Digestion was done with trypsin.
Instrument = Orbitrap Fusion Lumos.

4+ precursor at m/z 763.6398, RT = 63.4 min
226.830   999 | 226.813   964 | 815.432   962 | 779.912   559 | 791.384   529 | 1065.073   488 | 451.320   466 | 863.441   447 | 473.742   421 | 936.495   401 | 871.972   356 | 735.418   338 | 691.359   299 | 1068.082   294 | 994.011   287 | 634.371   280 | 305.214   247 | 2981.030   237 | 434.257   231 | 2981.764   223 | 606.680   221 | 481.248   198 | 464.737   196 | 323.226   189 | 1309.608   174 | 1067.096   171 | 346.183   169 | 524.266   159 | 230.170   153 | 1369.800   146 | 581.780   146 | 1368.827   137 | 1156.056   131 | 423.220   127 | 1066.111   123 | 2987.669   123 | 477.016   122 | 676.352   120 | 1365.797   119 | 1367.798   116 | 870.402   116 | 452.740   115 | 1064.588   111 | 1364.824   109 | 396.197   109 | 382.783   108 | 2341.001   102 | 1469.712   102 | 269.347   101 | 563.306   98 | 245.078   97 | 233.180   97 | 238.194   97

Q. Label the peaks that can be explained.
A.
* 451.32 = y(1) +K[TMTpro]
* 779.91 = y(10)^2+
* 815.43 = y(11)^2+ +A
* 871.97 = y(12)^2+ +L
* 936.50 = y(13)^2+ +E
* 994.01 = y(14)^2+ +D
* 434.26 = b(1) +[TMTpro]-T[Formyl]
* 691.36 = b(3) +EQ
* 863.44 = b(5) +AT
* 1309.61 = b(9)
* 305.21 = tag ion

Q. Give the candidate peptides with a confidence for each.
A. [TMTpro]-T[Formyl]EQATTTDELAFTRPYGEQEK[TMTpro]
How sure: 0.90
Alternative assignments: none close

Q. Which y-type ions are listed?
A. y1, y10, y11, y12, y13 and y14.

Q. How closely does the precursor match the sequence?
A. -0.9 ppm, based on a calculated m/z of 763.6405.

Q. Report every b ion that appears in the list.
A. b1, b3, b5 and b9.

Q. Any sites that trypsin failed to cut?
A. No site was missed.